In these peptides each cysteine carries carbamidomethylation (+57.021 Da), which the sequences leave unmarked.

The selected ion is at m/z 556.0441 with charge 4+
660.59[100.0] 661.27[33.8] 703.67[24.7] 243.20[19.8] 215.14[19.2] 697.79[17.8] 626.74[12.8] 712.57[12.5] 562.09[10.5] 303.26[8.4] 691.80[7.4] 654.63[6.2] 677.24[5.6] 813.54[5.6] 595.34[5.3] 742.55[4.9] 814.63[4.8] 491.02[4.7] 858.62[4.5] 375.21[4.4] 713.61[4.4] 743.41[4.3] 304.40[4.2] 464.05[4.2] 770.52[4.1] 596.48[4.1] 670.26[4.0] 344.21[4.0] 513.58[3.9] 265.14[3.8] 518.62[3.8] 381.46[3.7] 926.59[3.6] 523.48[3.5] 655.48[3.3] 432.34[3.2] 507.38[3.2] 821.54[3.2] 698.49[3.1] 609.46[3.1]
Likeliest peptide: LETYYKATEPVIAFYEKR, very strong
Molecular formula: C105H157N23O30
Monoisotopic mass: 2220.1467 Da
Mass error: +0.3 ppm
Explained intensity: 67%
Bond coverage: 12 of 17
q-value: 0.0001
Measured neutral mass: 2220.147 Da
Order taken from the database: L1-E2, A7-E9, P10-V11, K17-R18
Matched peaks:
660.59[100.0] [y16³⁺] 661.27[33.8] [n/a] 703.67[24.7] [y17³⁺ or y12-H2O²⁺] 243.20[19.8] [b2] 215.14[19.2] [a2] 697.79[17.8] [y17-H2O³⁺ or y17-NH3³⁺] 626.74[12.8] [y10²⁺ or y15³⁺] 712.57[12.5] [y12²⁺] 562.09[10.5] [y9²⁺] 303.26[8.4] [y2] 691.80[7.4] [n/a] 654.63[6.2] [n/a] 677.24[5.6] [n/a] 813.54[5.6] [y6] 595.34[5.3] [y4] 742.55[4.9] [y5] 814.63[4.8] [n/a] 491.02[4.7] [n/a] 858.62[4.5] [n/a] 375.21[4.4] [n/a] 713.61[4.4] [n/a] 743.41[4.3] [n/a] 304.40[4.2] [n/a] 464.05[4.2] [n/a] 770.52[4.1] [n/a] 596.48[4.1] [n/a] 670.26[4.0] [b5] 344.21[4.0] [b3] 513.58[3.9] [n/a] 265.14[3.8] [n/a] 518.62[3.8] [n/a] 381.46[3.7] [n/a] 926.59[3.6] [y7] 523.48[3.5] [n/a] 655.48[3.3] [n/a] 432.34[3.2] [y3] 507.38[3.2] [b4] 821.54[3.2] [n/a] 698.49[3.1] [n/a] 609.46[3.1] [n/a]

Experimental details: The analysed material came from Sus scrofa domesticus. Sample conditions: strain: Pietrain; material: epididymal spermatozoa; health: mature fertile; fraction: gel band 14; extract: SDS extraction, SDS-PAGE in-gel tryptic digest. The protease used was trypsin. Measured on LTQ Orbitrap Velos (CID). Fragments were measured at unit resolution, so match them within 0.5 m/z.